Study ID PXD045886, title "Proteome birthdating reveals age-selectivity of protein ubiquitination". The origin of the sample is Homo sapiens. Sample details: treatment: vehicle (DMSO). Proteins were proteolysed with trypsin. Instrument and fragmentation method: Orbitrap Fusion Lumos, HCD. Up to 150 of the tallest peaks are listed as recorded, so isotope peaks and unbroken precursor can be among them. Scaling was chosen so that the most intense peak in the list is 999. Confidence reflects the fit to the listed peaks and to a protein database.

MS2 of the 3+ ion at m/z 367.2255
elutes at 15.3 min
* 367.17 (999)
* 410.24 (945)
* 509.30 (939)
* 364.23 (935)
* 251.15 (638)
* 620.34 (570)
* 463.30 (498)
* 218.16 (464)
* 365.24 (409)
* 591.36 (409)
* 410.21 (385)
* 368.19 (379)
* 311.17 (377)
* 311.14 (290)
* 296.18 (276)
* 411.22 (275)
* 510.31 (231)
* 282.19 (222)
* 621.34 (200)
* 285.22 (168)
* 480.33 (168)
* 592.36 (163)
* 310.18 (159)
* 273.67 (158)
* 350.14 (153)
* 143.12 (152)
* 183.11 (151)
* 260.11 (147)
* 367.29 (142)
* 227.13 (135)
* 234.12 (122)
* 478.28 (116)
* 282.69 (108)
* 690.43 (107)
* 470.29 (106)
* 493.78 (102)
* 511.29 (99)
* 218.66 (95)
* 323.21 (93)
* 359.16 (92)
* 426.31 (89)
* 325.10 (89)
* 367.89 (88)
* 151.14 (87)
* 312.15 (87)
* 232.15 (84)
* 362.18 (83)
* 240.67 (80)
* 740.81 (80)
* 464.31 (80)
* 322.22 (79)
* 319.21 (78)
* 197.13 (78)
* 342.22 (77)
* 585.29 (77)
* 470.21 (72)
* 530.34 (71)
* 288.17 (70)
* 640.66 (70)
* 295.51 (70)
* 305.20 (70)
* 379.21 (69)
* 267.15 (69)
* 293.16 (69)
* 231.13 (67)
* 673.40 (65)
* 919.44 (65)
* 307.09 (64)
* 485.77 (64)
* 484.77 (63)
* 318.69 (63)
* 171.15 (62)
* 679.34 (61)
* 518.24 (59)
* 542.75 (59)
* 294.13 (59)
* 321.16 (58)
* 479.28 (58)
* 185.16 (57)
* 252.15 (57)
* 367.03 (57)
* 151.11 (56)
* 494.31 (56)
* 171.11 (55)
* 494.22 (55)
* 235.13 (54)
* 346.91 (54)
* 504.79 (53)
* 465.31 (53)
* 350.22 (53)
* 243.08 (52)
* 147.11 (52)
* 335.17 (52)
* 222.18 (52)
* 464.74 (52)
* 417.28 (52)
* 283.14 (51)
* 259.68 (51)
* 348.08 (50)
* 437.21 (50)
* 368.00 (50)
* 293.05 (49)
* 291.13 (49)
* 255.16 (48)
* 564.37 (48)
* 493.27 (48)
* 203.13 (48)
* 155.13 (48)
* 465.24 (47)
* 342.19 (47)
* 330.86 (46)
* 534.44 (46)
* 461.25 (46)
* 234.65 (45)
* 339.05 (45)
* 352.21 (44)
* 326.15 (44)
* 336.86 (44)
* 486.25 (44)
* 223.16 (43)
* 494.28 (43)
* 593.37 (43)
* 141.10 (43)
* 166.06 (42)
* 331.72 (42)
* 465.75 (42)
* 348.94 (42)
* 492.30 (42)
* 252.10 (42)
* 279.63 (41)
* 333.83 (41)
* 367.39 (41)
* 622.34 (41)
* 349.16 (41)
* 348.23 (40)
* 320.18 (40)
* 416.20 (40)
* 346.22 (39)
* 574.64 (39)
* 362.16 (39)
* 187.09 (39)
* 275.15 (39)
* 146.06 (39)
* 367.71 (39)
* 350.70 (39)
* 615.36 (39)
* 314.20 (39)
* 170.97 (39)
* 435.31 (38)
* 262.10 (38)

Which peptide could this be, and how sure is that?
LHIVQVVC[+57.0215]K[+4.0251]
Est. probability: 99%
Could also be: none in contention

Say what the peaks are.
151.14,y1
223.16,a2
232.15,b4^2
251.15,b2
252.15,b2 iso1
255.16,y4^2
260.11,internal VC[+57.0215]
293.16,y2-18
296.18,b5^2
311.17,y2
346.22,b3-18
350.22,internal HIV
364.23,b3
365.24,b3 iso1
410.24,y3
435.31,a4
463.30,b4
464.31,b4 iso1
465.31,b4 iso2
478.28,internal HIVQ
479.28,internal HIVQ iso1
509.30,y4
510.31,y4 iso1
591.36,b5
592.36,b5 iso1
593.37,b5 iso2
620.34,y5-17
621.34,y5-17 iso1
622.34,y5-17 iso2
673.40,b6-17
690.43,b6

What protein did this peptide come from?
Chloride intracellular channel protein 1 (CLIC1, O00299), residues 184 to 192.

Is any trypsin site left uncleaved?
None.

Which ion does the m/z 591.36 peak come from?
The signal at m/z 591.36 corresponds to b5, namely the first 5 residues (LHIVQ), charge 1+.

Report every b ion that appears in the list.
b2, b3, b4, b5 and b6.